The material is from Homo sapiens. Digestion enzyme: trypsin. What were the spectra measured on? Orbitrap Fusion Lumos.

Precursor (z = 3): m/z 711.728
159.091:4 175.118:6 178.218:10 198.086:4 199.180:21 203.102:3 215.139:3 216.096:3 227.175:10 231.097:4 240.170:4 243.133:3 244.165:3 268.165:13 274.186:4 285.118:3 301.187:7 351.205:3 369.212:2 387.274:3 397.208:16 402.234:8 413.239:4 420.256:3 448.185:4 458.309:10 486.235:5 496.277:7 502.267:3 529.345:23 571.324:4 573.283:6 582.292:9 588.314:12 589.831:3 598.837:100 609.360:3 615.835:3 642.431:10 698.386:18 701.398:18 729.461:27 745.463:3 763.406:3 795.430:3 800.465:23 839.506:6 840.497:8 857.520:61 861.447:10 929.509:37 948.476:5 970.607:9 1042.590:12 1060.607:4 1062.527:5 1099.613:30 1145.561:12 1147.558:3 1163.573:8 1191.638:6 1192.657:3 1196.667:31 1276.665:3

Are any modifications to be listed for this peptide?
Yes, it carries cyclisation to pyroglutamate on the N-terminus.

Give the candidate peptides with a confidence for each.
[-17.0265]-QYKPVVYSNTIQSLAAIVR (0.99)

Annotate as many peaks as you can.
y8 = 857.520; y7 = 729.461; y5 = 529.345; b6 = 698.386; b10-H2O = 1145.561; b7 = 861.447; y6 = 642.431; y4 = 458.309; b10++ = 582.292; y9 = 970.607; y8-NH3 = 840.497; b10 = 1163.573; b10-H2O++ = 573.283; y1 = 175.118; y8-H2O = 839.506; b9 = 1062.527; b8 = 948.476; y2 = 274.186; y8-H2O++ = 420.256; b11 = 1276.665; y3 = 387.274